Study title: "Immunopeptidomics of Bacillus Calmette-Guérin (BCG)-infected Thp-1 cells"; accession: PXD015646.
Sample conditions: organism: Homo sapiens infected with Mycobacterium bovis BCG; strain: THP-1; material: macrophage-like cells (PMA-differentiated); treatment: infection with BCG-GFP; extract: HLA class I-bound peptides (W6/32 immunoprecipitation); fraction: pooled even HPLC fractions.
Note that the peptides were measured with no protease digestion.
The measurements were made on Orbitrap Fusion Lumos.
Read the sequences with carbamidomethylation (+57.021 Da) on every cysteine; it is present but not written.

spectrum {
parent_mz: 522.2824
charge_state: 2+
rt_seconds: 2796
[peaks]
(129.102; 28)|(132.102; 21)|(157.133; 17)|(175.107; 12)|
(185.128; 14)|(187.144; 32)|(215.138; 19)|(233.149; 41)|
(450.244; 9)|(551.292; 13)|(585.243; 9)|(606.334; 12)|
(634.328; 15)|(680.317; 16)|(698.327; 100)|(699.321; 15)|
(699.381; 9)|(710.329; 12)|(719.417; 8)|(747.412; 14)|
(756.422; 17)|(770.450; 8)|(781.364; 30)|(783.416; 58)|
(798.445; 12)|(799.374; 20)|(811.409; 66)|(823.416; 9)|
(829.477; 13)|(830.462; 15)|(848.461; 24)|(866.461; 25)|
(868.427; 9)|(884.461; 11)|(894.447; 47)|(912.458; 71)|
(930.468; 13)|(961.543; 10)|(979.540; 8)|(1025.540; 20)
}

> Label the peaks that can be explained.
y1 = 132.102 | a2 = 157.133 | b2 = 185.128 | y2-H2O = 215.138 | y2 = 233.149 | b4 = 450.244 | b5 = 551.292 | b6-CH4SO = 634.328 | b6-H2O = 680.317 | b6 = 698.327 | b7-CH4SO = 747.412 | a7 = 783.416 | b7 = 811.409 | b8-CH4SO = 848.461 | a8 = 884.461 | b8-H2O = 894.447 | b8 = 912.458 | y8 = 930.468

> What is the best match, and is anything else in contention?
LAQHTM(+15.99)LTL [firm, 99%]

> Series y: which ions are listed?
y1, y2 and y8.

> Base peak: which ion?
m/z 698.327 represents b6, namely the first 6 residues (LAQHTM), charge 1+.